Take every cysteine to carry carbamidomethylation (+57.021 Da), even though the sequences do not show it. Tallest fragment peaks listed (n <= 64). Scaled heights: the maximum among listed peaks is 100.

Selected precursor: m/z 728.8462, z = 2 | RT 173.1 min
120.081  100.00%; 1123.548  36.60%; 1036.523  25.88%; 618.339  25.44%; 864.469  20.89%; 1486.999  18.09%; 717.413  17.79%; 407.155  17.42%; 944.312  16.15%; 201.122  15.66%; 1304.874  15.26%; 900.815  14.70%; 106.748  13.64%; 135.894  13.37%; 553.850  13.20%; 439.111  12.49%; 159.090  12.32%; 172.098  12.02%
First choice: DAFSGDFVGSWIR (0.90)
Calculated mass: 1455.6783 Da; Precursor mass error: -0.3 ppm; Matched intensity: 64%; Bond coverage: 5 of 12; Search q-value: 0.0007; Protein: carbonic anhydrase (LOC112273205, A0A2K1IVR3); Position in protein: 336-348; Protein's organism: Physcomitrium patens; Order not shown by the fragments: D1-F3, G5-D6, G9-R13
Marked peaks: 120.081 (imm(F)), 1123.548 (y10), 1036.523 (y9), 618.339 (y5), 864.469 (y7), 717.413 (y6), 407.155 (internal-FSGD), 159.090 (imm(W))

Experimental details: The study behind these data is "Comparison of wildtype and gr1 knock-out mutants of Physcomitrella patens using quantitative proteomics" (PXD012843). The biological source of the sample is Physcomitrium patens. Sample conditions: material: protonema; treatment: low light; mixed genotypes: wild type background (plastid roGFP2 sensor line) and gr1 knockout. Enzymatic digestion was performed using trypsin. Instrument: Q Exactive; fragmentation: HCD.